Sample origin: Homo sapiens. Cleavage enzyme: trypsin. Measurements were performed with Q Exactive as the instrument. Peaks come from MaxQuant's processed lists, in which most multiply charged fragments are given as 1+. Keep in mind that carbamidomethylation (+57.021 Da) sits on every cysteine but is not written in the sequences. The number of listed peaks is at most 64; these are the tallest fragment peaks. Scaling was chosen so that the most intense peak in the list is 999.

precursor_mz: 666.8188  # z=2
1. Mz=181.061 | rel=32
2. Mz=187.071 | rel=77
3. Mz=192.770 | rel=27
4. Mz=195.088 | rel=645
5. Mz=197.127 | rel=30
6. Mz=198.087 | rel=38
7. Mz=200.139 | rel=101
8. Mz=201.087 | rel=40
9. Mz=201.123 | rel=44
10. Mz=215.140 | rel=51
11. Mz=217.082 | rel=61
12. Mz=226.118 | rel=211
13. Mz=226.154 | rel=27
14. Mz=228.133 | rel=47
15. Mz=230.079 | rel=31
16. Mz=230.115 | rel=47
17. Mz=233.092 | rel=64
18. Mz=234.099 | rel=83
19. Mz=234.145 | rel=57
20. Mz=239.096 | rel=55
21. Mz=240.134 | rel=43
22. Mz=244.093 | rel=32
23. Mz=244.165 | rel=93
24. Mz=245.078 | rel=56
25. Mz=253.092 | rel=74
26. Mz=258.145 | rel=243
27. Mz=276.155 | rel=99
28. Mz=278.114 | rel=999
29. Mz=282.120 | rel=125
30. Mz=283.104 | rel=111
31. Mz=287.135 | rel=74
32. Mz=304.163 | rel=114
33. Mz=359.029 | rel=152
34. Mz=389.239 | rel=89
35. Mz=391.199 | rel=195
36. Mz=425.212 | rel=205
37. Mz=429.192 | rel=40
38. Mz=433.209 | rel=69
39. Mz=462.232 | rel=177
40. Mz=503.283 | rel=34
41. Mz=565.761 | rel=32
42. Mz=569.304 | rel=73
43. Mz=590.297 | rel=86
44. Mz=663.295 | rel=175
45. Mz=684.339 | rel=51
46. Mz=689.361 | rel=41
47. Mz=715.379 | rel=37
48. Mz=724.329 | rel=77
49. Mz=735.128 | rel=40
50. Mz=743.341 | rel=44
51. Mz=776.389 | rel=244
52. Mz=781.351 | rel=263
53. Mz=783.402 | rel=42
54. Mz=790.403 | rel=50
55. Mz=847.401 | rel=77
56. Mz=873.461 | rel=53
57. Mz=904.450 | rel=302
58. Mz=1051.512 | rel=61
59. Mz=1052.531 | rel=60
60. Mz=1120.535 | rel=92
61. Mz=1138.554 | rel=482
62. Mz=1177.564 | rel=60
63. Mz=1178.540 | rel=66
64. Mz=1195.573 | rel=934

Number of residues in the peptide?
12 residues in total.

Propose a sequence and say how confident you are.
HGSFNTVQASER [99%]

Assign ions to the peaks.
304.16 (y2 +ER); 391.20 (y3 +S); 462.23 (y4 +A); 590.30 (y5 +Q); 689.36 (y6 +V); 790.40 (y7 +T); 904.45 (y8 +N); 1051.51 (y9 +F); 1138.55 (y10 +S); 1195.57 (y11 +G); 195.09 (b2 +HG); 282.12 (b3 +S); 429.19 (b4 +F); 743.34 (b7 +NTV); 287.14 (y2-NH3); 1120.54 (y10-H2O); 1177.56 (y11-H2O); 1178.54 (y11-NH3); 200.14 (int VQ-CO); 201.12 (int TV); 217.08 (int SE); 228.13 (int VQ)

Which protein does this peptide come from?
Transcription factor E2F7 (E2F7, Q96AV8), residues 408 to 419.

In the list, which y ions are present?
y2, y3, y4, y5, y6, y7, y8, y9, y10 and y11.

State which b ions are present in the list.
b2, b3, b4 and b7.